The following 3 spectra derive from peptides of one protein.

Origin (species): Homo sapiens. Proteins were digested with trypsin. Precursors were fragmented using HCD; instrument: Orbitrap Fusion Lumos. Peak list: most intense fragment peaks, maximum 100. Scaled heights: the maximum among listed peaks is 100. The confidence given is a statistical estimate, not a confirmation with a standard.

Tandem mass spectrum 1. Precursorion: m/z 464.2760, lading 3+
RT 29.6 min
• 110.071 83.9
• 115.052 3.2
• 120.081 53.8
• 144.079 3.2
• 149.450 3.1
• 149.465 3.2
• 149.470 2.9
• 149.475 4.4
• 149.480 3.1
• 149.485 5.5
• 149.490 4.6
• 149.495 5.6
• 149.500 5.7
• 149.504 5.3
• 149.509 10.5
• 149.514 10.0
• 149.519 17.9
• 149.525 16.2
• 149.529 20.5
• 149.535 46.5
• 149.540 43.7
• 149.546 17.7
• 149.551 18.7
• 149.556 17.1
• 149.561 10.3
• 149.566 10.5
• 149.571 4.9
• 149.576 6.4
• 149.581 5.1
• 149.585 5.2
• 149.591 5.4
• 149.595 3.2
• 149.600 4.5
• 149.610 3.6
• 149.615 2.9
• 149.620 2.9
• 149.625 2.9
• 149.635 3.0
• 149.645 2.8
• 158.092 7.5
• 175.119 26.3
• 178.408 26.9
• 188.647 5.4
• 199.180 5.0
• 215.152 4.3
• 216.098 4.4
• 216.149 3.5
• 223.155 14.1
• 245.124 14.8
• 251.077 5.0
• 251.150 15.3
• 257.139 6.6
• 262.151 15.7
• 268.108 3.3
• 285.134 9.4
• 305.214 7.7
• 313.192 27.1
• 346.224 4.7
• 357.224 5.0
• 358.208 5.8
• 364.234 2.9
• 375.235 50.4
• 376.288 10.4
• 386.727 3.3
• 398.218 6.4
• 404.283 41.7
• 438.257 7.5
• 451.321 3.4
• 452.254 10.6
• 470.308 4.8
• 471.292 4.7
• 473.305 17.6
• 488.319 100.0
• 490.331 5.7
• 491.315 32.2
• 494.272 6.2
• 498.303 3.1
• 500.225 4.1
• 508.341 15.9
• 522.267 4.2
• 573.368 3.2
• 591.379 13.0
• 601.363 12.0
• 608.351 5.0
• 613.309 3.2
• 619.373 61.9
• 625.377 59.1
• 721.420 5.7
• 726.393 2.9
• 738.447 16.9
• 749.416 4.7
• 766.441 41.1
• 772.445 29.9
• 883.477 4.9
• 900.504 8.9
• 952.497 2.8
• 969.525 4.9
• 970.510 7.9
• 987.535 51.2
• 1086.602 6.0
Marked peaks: 175.119 -> y1+ +R; 262.151 -> y2+ +S; 375.235 -> y3+ +L; 488.319 -> y4+ +L; 625.377 -> y5+ +H; 313.192 -> y5++; 772.445 -> y6+ +F; 386.727 -> y6++; 900.504 -> y7+ +Q; 987.535 -> y8+ +S; 494.272 -> y8++; 404.283 -> b1+ +[TMTpro]-V; 491.315 -> b2+ +S; 619.373 -> b3+ +Q; 766.441 -> b4+ +F; 452.254 -> b5++ +H; 158.092 -> y1-NH3+; 245.124 -> y2-NH3+; 357.224 -> y3-H2O+; 358.208 -> y3-NH3+; 470.308 -> y4-H2O+; 471.292 -> y4-NH3+; 608.351 -> y5-NH3+; 883.477 -> y7-NH3+; 969.525 -> y8-H2O+; 970.510 -> y8-NH3+; 473.305 -> b2-H2O+; 601.363 -> b3-H2O+; 749.416 -> b4-NH3+; 376.288 -> a1+; 591.379 -> a3+; 738.447 -> a4+; 216.098 -> int SQ; 223.155 -> int HL-CO; 251.150 -> int HL; 257.139 -> int FH-CO; 285.134 -> int FH; 364.234 -> int HLL; 398.218 -> int FHL; 500.225 -> int SQFH; 110.071 -> immonium H; 120.081 -> immonium F; 305.214 -> whole tag
First choice: [TMTpro]-VSQFHLLSR (99%)

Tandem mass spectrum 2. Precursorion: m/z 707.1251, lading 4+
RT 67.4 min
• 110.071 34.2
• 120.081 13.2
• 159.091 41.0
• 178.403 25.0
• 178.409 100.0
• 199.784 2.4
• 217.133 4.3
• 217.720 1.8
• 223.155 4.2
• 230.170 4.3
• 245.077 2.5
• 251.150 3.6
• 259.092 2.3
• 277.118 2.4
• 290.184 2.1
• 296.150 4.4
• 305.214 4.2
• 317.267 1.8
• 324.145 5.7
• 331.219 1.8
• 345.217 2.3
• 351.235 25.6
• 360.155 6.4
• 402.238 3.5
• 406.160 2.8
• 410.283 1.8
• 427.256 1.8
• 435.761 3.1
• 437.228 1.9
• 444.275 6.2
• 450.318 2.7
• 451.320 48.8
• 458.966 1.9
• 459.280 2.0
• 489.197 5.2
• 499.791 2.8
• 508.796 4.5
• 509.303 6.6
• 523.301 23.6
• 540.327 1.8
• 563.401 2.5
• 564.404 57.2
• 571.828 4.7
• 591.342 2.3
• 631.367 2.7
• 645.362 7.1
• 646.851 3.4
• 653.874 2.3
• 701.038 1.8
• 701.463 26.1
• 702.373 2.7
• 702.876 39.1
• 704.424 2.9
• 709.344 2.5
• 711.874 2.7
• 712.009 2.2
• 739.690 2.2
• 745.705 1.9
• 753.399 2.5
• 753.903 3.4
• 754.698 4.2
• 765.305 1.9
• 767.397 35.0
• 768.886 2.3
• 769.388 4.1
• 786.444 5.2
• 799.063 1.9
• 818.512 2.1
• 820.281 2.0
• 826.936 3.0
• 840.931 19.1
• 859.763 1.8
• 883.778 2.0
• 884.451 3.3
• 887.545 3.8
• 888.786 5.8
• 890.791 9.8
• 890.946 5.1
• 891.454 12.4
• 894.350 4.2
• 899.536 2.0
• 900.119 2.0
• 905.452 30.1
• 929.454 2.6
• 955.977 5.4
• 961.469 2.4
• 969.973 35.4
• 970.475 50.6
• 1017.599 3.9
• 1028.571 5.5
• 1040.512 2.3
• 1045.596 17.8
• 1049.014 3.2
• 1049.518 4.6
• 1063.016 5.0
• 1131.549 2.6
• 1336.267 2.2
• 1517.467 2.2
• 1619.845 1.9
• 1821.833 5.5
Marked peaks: 451.320 -> y1+ +K[TMTpro]; 564.404 -> y2+ +L; 701.463 -> y3+ +H; 351.235 -> y3++; 887.545 -> y4+ +W; 444.275 -> y4++; 508.796 -> y5++ +E; 646.851 -> y7++ +FE; 768.886 -> y9++ +DE; 890.946 -> y11++ +PF; 345.217 -> b3++ +[TMTpro]-RVE; 402.238 -> b4++ +N; 1045.596 -> b6+ +IE; 523.301 -> b6++; 571.828 -> b7++ +P; 645.362 -> b8++ +F; 702.876 -> b9++ +D; 767.397 -> b10++ +E; 840.931 -> b11++ +F; 905.452 -> b12++ +E; 969.973 -> b13++ +E; 1063.016 -> b14++ +W; 1131.549 -> b15++ +H; 754.698 -> b15+++; 435.761 -> y4-NH3++; 499.791 -> y5-H2O++; 702.373 -> y8-H2O++; 786.444 -> b4-NH3+; 1028.571 -> b6-NH3+; 961.469 -> b13-NH3++; 1017.599 -> a6+; 223.155 -> int HL-CO; 245.077 -> int DE; 251.150 -> int HL; 259.092 -> int EE; 277.118 -> int EF; 296.150 -> int WH-CO; 324.145 -> int WH; 360.155 -> int PFD; 406.160 -> int EFE; 437.228 -> int WHL; 489.197 -> int EPFD; 765.305 -> int PFDEFE; 110.071 -> immonium H; 120.081 -> immonium F; 159.091 -> immonium W; 305.214 -> whole tag; 769.388 -> y9++ isotope; 970.475 -> b13++ isotope
First choice: [TMTpro]-RVENIEPFDEFEEWHLK[TMTpro] (99%)

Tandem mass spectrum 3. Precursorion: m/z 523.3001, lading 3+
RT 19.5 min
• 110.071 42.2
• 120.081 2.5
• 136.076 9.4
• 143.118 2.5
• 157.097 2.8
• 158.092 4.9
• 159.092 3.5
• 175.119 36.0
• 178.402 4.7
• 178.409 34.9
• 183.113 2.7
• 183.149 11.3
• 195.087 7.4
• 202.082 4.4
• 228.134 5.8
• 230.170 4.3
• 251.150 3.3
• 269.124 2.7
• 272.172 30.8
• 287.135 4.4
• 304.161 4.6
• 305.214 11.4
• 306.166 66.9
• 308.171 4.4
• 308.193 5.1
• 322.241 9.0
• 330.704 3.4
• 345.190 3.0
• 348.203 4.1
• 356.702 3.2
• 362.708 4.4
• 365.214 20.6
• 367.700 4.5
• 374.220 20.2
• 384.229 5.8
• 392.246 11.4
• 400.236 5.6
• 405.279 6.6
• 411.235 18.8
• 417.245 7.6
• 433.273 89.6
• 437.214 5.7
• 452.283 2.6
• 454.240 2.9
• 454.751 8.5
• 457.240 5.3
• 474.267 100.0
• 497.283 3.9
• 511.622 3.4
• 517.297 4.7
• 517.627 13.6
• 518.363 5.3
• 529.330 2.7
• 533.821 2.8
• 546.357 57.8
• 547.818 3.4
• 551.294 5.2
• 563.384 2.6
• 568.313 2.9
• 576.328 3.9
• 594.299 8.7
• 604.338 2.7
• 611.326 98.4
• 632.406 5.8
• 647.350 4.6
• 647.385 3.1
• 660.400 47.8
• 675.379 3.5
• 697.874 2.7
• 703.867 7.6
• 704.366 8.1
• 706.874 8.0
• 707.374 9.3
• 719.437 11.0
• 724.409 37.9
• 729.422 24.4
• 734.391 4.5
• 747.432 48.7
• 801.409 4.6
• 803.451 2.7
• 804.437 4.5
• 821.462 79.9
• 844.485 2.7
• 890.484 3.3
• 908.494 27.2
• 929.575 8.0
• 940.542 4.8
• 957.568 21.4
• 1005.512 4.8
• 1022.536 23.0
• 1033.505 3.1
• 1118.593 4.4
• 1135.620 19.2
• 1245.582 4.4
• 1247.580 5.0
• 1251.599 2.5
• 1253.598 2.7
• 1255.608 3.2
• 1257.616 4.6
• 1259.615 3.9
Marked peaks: 175.119 -> y1+ +R; 304.161 -> y2+ +E; 417.245 -> y3+ +L; 474.267 -> y4+ +G; 611.326 -> y5+ +H; 306.166 -> y5++; 724.409 -> y6+ +L; 362.708 -> y6++; 821.462 -> y7+ +P; 411.235 -> y7++; 908.494 -> y8+ +S; 454.751 -> y8++; 1022.536 -> y9+ +N; 1135.620 -> y10+ +L; 568.313 -> y10++; 433.273 -> b1+ +[TMTpro]-Q; 546.357 -> b2+ +L; 660.400 -> b3+ +N; 747.432 -> b4+ +S; 844.485 -> b5+ +P; 957.568 -> b6+ +L; 547.818 -> b7++ +H; 576.328 -> b8++ +G; 158.092 -> y1-NH3+; 287.135 -> y2-NH3+; 457.240 -> y4-NH3+; 594.299 -> y5-NH3+; 803.451 -> y7-H2O+; 804.437 -> y7-NH3+; 890.484 -> y8-H2O+; 1005.512 -> y9-NH3+; 1118.593 -> y10-NH3+; 529.330 -> b2-NH3+; 729.422 -> b4-H2O+; 940.542 -> b6-NH3+; 405.279 -> a1+; 518.363 -> a2+; 632.406 -> a3+; 719.437 -> a4+; 929.575 -> a6+; 517.297 -> precursor-H2O+++; 517.627 -> precursor-NH3+++; 195.087 -> int HG; 202.082 -> int NS; 228.134 -> int LN; 251.150 -> int LH; 308.171 -> int LHG; 348.203 -> int PLH; 437.214 -> int HGLE; 647.350 -> int PLHGLE; 110.071 -> immonium H; 305.214 -> whole tag
First choice: [TMTpro]-QLNSPLHGLER (99%)

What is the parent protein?
tRNA wybutosine-synthesizing protein 4 (LCMT2, O60294).

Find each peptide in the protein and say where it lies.
QLNSPLHGLER (237-247), RVENIEPFDEFEEWHLK (286-302), VSQFHLLSR (386-394).

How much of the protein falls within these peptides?
37 of 686 residues; coverage 5%.